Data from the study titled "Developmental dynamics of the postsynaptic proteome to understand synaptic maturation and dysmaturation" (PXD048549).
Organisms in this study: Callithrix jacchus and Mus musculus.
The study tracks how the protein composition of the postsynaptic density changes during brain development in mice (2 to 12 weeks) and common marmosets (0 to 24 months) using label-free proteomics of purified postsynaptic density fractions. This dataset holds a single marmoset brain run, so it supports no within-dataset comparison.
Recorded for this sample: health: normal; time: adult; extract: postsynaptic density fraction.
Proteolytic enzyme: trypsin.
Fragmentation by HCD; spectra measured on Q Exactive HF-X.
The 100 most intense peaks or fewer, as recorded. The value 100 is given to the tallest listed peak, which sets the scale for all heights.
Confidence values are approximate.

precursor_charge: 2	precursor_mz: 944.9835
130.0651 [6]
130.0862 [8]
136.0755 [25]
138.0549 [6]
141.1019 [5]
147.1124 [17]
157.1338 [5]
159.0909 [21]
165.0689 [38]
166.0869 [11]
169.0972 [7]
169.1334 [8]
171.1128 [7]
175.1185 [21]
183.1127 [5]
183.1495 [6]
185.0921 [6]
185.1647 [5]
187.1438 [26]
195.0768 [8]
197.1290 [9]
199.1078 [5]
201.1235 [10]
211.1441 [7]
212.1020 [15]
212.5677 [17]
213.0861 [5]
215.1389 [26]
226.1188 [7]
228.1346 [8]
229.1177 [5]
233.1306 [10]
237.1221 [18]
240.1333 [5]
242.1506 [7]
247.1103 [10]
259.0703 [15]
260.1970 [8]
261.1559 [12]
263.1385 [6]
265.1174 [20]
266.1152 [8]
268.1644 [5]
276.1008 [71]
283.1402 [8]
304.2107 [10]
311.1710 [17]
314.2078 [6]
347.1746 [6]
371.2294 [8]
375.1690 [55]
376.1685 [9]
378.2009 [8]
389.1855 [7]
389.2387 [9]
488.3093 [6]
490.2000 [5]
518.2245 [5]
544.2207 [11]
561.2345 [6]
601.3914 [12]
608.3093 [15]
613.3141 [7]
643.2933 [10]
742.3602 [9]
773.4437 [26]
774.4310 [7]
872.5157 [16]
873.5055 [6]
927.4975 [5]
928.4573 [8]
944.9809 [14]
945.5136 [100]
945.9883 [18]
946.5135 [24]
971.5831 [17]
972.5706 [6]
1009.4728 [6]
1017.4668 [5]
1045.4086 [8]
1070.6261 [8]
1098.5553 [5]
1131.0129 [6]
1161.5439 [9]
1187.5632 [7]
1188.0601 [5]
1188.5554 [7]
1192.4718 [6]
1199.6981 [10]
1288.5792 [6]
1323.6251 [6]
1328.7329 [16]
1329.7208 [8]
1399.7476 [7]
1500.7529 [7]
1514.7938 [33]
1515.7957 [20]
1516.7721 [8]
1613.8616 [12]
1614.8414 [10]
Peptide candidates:
1) M(ox)QVN(deam)AEEVVVGDLVEIK	99%
Mods: oxidation on M1 and deamidation on N4
Theoretical neutral mass: 1887.9499 Da
Explained intensity: 37%
Order taken from the database: M1-Q2, G11-D12
Peak assignments:
ion	m/z
y1 +K	147.1124
y2 +I	260.1970
y3 +E	389.2387
y4 +V	488.3093
y5 +L	601.3914
y7 +GD	773.4437
y8 +V	872.5157
y9 +V	971.5831
y10 +V	1070.6261
y11 +E	1199.6981
y12 +E	1328.7329
y13 +A	1399.7476
y14 +N(deam)	1514.7938
y15 +V	1613.8616
b2 +M(ox)Q	276.1008
b3 +V	375.1690
b4 +N(deam)	490.2000
b5 +A	561.2345
b9	1017.4668
b12 +VGD	1288.5792
b14 +LV	1500.7529
y1-NH3	130.0862
y3-H2O	371.2294
b2-CH4SO	212.1020
b2-NH3	259.0703
b3-CH4SO	311.1710
a3	347.1746
precursor²⁺	944.9809
b3 13C	376.1685
y14 13C	1515.7957